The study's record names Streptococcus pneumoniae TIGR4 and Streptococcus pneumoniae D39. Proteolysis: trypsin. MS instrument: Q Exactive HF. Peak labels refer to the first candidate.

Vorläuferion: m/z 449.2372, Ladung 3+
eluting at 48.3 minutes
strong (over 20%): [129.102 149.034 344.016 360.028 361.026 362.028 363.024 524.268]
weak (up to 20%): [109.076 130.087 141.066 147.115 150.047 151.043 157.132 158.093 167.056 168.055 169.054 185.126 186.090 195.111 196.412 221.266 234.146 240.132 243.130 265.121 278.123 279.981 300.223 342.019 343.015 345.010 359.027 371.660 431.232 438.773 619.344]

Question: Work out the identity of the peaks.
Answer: 147.115 y1; 234.146 y2; 619.344 y5; 431.232 y7++; 524.268 y9++; 186.090 b2; 129.102 y1-H2O; 130.087 y1-NH3; 158.093 a2

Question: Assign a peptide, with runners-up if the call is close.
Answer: NALADLEKQESK
Confidence: confident
Not ruled out: none found

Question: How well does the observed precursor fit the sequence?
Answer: Against the calculated m/z of 449.2368, the error is +0.9 ppm.

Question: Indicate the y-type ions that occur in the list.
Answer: y1, y2, y5, y7 and y9.